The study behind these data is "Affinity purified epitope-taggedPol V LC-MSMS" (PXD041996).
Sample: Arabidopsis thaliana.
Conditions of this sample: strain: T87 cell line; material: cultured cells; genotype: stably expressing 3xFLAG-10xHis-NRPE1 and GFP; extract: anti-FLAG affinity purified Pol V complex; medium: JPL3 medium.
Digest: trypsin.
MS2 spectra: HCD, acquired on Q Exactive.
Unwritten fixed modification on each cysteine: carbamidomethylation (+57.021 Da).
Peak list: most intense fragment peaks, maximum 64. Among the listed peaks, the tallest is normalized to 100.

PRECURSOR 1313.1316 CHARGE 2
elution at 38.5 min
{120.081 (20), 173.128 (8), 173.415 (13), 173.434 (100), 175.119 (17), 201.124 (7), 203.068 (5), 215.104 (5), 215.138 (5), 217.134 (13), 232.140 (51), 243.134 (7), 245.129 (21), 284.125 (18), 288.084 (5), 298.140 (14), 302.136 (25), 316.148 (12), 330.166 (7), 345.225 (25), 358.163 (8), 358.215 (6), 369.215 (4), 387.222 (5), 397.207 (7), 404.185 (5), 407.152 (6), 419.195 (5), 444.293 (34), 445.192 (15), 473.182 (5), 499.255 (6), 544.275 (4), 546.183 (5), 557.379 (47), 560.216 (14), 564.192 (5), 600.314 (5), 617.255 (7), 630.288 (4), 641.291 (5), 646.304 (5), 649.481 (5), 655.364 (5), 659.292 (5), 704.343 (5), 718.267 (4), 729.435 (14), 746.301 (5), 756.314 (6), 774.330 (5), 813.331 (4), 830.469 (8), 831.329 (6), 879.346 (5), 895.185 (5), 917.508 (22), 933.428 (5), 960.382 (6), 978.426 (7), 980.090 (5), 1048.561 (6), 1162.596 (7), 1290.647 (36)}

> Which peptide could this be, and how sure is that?
VDSLEDDGFPFIGANMSTGDIVIGR 99%

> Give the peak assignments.
232.140 is y2 | 557.379 is y5 | 1290.647 is y13 | 444.293 is y4 | 345.225 is y3 | 302.136 is b3 | 917.508 is y9 | 245.129 is int(FP) | 120.081 is imm(F) | 284.125 is b3-H2O | 175.119 is y1 | 445.192 is int(DSLE) | 729.435 is y7 | 217.134 is int(FP-CO) | 358.163 is int(LED) | 173.128 is int(SL-CO) | 830.469 is y8 | 330.166 is int(SLE) | 397.207 is b4-H2O | 201.124 is int(SL) | 1162.596 is y11 | 243.134 is int(LE) | 1048.561 is y10 | 358.215 is int(PFI) | 831.329 is b8 | 960.382 is b9-H2O | 756.314 is b7-H2O | 215.104 is b2 | 288.084 is int(DDG) | 774.330 is b7 | 600.314 is int(PFIGAN) | 215.138 is int(LE-CO) | 659.292 is b6 | 203.068 is int(DS) | 813.331 is b8-H2O

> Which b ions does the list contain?
b2, b3, b6, b7 and b8.

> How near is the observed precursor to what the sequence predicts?
Computed m/z 1313.1287, giving +2.2 ppm error.